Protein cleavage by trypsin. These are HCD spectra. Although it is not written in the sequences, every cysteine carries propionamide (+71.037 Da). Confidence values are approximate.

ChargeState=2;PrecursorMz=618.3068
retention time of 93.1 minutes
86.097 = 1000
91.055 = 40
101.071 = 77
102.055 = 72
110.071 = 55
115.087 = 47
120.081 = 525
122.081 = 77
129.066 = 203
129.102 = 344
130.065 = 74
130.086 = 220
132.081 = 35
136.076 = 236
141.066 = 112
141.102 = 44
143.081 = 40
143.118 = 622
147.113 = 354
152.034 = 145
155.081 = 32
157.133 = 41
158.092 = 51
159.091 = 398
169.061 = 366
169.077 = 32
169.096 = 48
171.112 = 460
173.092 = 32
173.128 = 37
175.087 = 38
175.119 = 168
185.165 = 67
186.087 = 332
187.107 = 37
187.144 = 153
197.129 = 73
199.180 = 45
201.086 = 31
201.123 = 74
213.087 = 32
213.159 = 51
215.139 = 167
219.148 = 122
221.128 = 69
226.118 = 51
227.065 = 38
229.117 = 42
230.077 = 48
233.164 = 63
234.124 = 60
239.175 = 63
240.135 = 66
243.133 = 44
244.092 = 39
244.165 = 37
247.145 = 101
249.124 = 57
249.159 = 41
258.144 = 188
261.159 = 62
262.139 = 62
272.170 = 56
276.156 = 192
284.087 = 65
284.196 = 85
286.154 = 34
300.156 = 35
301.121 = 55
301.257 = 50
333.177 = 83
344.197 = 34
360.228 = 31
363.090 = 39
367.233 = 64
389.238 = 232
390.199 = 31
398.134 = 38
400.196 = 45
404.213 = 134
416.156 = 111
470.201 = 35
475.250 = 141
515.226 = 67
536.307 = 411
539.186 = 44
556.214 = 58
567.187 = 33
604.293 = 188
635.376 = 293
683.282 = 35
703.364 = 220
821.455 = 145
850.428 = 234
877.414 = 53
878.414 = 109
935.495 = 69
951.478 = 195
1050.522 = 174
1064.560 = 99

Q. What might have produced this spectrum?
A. GQDNWVFLEK
Assignment confidence: confident
Lower-ranked matches: n/a

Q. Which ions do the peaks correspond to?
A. 147.113 -> y1 | 276.156 -> y2 | 389.238 -> y3 | 536.307 -> y4 | 635.376 -> y5 | 821.455 -> y6 | 935.495 -> y7 | 1050.522 -> y8 | 186.087 -> b2 | 129.102 -> y1-H2O | 130.086 -> y1-NH3 | 258.144 -> y2-H2O | 169.061 -> b2-NH3 | 284.087 -> b3-NH3 | 398.134 -> b4-NH3 | 683.282 -> b6-NH3 | 158.092 -> a2 | 215.139 -> internal LE-CO | 219.148 -> internal VF-CO | 230.077 -> internal DN | 233.164 -> internal FL-CO | 243.133 -> internal LE | 244.092 -> internal QD | 247.145 -> internal VF | 261.159 -> internal FL | 286.154 -> internal WV | 360.228 -> internal VFL | 390.199 -> internal FLE | 400.196 -> internal NWV | 416.156 -> internal DNW | 515.226 -> internal DNWV | 86.097 -> immonium L/I | 101.071 -> immonium Q | 102.055 -> immonium E | 120.081 -> immonium F | 159.091 -> immonium W